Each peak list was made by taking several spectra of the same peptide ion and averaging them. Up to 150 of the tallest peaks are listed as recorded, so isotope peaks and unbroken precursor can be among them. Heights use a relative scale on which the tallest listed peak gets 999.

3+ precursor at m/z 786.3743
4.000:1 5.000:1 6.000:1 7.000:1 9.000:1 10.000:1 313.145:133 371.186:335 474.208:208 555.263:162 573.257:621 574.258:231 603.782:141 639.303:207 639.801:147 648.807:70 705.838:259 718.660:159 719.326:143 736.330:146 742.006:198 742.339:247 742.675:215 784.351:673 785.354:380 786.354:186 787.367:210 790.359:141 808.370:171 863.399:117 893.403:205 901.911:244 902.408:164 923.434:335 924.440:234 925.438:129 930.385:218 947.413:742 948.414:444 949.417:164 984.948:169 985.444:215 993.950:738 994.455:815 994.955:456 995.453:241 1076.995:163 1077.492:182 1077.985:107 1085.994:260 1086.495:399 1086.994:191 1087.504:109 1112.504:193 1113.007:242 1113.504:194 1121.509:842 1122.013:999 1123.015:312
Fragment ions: [(371.186, "y4"), (555.263, "y6 +PS"), (923.434, "y10"), (705.838, "y14²⁺"), (313.145, "b3 +PQS"), (573.257, "b5 +PY"), (784.351, "b7 +PN"), (947.413, "b8 +Y"), (901.911, "b16²⁺"), (993.950, "b18²⁺ +PS"), (1085.994, "b20²⁺ +PS"), (1121.509, "b21²⁺ +A"), (808.370, "y9-H2O"), (930.385, "b8-NH3"), (893.403, "b16-NH3²⁺"), (984.948, "b18-H2O²⁺"), (1076.995, "b20-H2O²⁺"), (1112.504, "b21-H2O²⁺"), (786.354, "prec³⁺"), (574.258, "b5 13C"), (785.354, "b7 13C"), (902.408, "b16²⁺ 13C"), (924.440, "y10 13C"), (925.438, "y10 13C2"), (948.414, "b8 13C"), (949.417, "b8 13C2"), (985.444, "b18-H2O²⁺ 13C"), (994.455, "b18²⁺ 13C"), (994.955, "b18²⁺ 13C2"), (995.453, "b18²⁺ 13C3"), (1077.492, "b20-H2O²⁺ 13C"), (1077.985, "b20-H2O²⁺ 13C2"), (1086.495, "b20²⁺ 13C"), (1086.994, "b20²⁺ 13C2"), (1087.504, "b20²⁺ 13C3"), (1113.007, "b21-H2O²⁺ 13C"), (1113.504, "b21-H2O²⁺ 13C2"), (1122.013, "b21²⁺ 13C")]
ID: PQSPYPNYPDFKPPSSPSPSAP
How sure: 90%
Next best: none found
Mods: none | Calculated mass: 2356.1012 Da | Residues the ladder does not order: P1-S3, P4-Y5, P6-N7, P9-K12, P13-S16, P17-S18, P19-S20

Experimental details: Sample origin: Zea mays. The experiment used CID for fragmentation.